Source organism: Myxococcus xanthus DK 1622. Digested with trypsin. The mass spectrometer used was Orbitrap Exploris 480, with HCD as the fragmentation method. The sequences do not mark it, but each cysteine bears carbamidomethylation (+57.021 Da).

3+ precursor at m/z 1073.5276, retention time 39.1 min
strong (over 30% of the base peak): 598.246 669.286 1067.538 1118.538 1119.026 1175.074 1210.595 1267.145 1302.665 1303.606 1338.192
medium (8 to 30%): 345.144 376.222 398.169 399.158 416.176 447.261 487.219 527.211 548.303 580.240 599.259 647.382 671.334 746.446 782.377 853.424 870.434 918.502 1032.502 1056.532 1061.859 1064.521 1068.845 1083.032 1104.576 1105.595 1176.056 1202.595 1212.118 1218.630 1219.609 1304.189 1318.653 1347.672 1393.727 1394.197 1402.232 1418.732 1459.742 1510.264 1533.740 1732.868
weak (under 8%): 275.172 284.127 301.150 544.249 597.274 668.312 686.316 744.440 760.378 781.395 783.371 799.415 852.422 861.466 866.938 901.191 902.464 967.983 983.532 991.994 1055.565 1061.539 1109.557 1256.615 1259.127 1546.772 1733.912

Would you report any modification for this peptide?
No, none.

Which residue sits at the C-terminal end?
Lysine (K)

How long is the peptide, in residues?
Length: 31 residues.

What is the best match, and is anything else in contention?
QATDQAALALATEMAAKDAENWGDVVTATQK
Probability correct: 99%

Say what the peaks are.
- y2, 275.172
- b3-NH3, 284.127
- b3, 301.150
- internal TDQ, 345.144
- y3, 376.222
- b4-H2O, 398.169
- b4-NH3, 399.158
- b4, 416.176
- y4, 447.261
- b5-NH3, 527.211
- b5, 544.249
- y5, 548.303
- b6-H2O, 597.274
- b6-NH3, 598.246
- y6, 647.382
- b7-H2O, 668.312
- b7-NH3, 669.286
- b7, 686.316
- y7, 746.446
- b8-H2O, 781.395
- b8-NH3, 782.377
- b8, 799.415
- b9-H2O, 852.422
- b9-NH3, 853.424
- y8, 861.466
- y16^2, 866.938
- b9, 870.434
- y17^2, 902.464
- y9, 918.502
- y18^2, 967.983
- b10, 983.532
- b20-H2O^2, 991.994
- y19^2, 1032.502
- prec-H2O^3, 1067.538
- y20^2, 1083.032
- y10, 1104.576
- y21-H2O^2, 1109.557
- y21^2, 1118.538
- y22^2, 1175.074
- y23^2, 1210.595
- y11, 1218.630
- y24^2, 1267.145
- y25^2, 1302.665
- y26^2, 1338.192
- y12, 1347.672
- y27-NH3^2, 1393.727
- y27^2, 1402.232
- y13, 1418.732
- y28^2, 1459.742
- y29^2, 1510.264
- y14, 1533.740
- y16, 1732.868

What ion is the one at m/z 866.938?
m/z 866.938, ion y16^2, the last 16 residues (AKDAENWGDVVTATQK), charge 2+.

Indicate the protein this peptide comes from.
Lipoprotein (MXAN_4900, Q1D2R6), residues 339 to 369.